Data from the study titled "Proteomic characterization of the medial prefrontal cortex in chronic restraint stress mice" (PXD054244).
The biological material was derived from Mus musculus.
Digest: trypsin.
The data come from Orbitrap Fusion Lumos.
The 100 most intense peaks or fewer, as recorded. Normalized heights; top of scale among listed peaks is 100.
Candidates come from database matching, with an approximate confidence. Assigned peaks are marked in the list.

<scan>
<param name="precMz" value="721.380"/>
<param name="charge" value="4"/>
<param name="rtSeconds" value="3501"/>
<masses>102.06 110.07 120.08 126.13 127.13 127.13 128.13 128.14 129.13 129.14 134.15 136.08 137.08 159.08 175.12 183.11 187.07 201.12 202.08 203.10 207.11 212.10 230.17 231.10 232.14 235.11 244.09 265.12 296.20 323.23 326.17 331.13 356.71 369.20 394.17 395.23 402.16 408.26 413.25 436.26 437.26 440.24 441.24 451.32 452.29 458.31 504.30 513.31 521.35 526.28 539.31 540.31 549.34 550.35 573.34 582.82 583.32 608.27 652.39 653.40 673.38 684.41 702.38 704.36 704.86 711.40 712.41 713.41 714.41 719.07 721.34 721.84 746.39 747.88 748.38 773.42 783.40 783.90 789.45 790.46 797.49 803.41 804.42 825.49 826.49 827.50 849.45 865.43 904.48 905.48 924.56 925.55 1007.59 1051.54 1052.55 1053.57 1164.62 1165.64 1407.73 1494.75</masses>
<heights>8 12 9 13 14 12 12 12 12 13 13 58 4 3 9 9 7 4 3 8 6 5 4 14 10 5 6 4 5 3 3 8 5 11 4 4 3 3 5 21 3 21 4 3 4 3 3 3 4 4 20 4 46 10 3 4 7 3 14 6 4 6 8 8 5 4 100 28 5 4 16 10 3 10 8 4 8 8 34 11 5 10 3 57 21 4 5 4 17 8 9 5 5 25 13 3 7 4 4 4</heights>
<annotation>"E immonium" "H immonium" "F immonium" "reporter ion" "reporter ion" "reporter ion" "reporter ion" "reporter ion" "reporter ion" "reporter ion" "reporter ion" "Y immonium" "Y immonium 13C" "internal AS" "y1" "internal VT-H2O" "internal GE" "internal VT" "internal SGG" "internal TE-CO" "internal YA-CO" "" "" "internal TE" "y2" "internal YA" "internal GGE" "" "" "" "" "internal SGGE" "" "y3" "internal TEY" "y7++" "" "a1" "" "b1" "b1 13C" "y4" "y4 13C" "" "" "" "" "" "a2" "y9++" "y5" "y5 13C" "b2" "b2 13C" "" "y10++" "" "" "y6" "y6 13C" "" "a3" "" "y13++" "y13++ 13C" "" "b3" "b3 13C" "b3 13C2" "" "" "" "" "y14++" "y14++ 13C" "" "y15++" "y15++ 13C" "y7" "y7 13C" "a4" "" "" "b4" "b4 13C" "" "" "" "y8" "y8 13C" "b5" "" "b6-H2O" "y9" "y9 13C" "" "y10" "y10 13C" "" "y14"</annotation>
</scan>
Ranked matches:
  [+304.2071]-MIYLVTEYASGGEIFDHLVAHGR 0.99
Chemical formula: C125[13C]7H201N31[15N]2O37S | Backbone bonds with an ion: 18 of 22 | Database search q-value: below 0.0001 | Source protein: Serine/threonine-protein kinase SIK3 (Sik3, Q6P4S6) | Residues: 137-159 | Protein's organism: Mus musculus | Order not shown by the fragments: T6-Y8, G11-E13